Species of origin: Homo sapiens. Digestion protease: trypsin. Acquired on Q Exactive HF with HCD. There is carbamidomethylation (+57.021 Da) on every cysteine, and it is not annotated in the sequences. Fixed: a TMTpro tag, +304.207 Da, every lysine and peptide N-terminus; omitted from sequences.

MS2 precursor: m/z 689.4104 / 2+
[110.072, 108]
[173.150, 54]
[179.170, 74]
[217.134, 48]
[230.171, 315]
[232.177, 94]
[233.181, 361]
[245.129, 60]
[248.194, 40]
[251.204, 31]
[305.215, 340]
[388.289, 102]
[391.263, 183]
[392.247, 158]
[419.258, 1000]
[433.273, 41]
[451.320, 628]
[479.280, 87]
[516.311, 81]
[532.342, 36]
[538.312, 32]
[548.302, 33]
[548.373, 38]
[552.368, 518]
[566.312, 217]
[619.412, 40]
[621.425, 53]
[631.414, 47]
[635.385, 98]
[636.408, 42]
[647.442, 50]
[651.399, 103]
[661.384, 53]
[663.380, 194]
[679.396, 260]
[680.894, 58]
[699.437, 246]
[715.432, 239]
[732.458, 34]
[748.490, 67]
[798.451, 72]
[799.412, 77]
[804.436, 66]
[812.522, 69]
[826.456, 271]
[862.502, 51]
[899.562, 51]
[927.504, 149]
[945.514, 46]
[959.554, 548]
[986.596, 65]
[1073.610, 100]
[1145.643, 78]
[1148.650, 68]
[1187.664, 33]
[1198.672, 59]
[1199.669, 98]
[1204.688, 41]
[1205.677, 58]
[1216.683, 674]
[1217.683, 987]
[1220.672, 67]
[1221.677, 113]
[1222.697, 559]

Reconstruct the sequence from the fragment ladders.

With a charge of 2+, the precursor at m/z 689.4104 amounts to 1376.806 Da as a neutral molecule.

The y series is read from the C-terminus and starts from water plus a proton (19.018):
y1 451.320: +432.302 = K(+304.21)
y2 552.368: +101.048 = T
y3 699.437: +147.069 = F
y4 812.522: +113.085 = L/I
y5 899.562: +87.040 = S
Remainder from the last y ion to MH+: 478.25 = tentatively S + S, after taking off the terminal +304.21

b ladder from the N-terminus, baseline proton = 1.007:
b1 392.247: +391.240 = S with the terminal +304.21
b2 479.280: +87.033 = S
b3 566.312: +87.032 = S
b4 679.396: +113.084 = L/I
b6 927.504: +248.108 = a gap (could be F + T, in either order)
Beyond the last b ion, up to the whole peptide (MH+, less water): 432.30 = K(+304.21)

Peptide: SSSIFTK | calculated mass: 1376.816 Da. Telling L from I takes more than these masses.

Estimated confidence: 90%
Peaks accounted for:
- 451.320: y1
- 552.368: y2
- 699.437: y3
- 812.522: y4
- 899.562: y5
- 392.247: b1
- 479.280: b2
- 566.312: b3
- 679.396: b4
- 927.504: b6
- 548.302: b3-H2O
- 661.384: b4-H2O
- 538.312: a3
- 651.399: a4
- 305.215: intact tag